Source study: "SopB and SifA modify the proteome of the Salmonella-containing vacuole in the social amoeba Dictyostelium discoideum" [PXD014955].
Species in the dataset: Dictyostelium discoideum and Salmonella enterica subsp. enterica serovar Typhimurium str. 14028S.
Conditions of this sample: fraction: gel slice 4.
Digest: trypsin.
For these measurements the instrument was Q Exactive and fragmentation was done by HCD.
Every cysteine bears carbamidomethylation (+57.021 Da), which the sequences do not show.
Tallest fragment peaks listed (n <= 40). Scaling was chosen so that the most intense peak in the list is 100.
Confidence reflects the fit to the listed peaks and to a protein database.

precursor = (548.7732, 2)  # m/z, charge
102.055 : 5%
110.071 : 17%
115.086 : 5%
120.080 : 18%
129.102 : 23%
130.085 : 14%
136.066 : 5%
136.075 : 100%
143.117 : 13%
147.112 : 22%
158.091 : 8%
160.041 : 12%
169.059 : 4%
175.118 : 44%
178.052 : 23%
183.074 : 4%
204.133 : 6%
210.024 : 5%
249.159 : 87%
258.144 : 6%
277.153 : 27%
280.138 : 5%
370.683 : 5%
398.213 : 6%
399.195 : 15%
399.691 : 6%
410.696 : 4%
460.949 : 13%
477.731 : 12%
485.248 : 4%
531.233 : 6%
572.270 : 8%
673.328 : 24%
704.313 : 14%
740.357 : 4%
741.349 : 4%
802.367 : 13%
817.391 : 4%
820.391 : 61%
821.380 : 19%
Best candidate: YLFTSSHGGK, 0.99
Molecular formula: C50H73N13O15; Mass error: -2.8 ppm; Matched intensity: 63%; Source protein: WD40 repeat-containing protein (utp5, Q8T2Q3); Species: Dictyostelium discoideum; Measured neutral mass: 1095.532 Da
Peak identities:
102.055 : 5% "unassigned"
110.071 : 17% "imm. H"
115.086 : 5% "unassigned"
120.080 : 18% "imm. F"
129.102 : 23% "y1-H2O+"
130.085 : 14% "y1-NH3+"
136.066 : 5% "unassigned"
136.075 : 100% "imm. Y"
143.117 : 13% "unassigned"
147.112 : 22% "y1+"
158.091 : 8% "unassigned"
160.041 : 12% "unassigned"
169.059 : 4% "unassigned"
175.118 : 44% "unassigned"
178.052 : 23% "unassigned"
183.074 : 4% "unassigned"
204.133 : 6% "y2+"
210.024 : 5% "unassigned"
249.159 : 87% "a2+"
258.144 : 6% "unassigned"
277.153 : 27% "b2+"
280.138 : 5% "unassigned"
370.683 : 5% "unassigned"
398.213 : 6% "y4+"
399.195 : 15% "unassigned"
399.691 : 6% "unassigned"
410.696 : 4% "y8++"
460.949 : 13% "unassigned"
477.731 : 12% "unassigned"
485.248 : 4% "y5+"
531.233 : 6% "unassigned"
572.270 : 8% "y6+"
673.328 : 24% "y7+"
704.313 : 14% "unassigned"
740.357 : 4% "unassigned"
741.349 : 4% "unassigned"
802.367 : 13% "unassigned"
817.391 : 4% "unassigned"
820.391 : 61% "y8+"
821.380 : 19% "unassigned"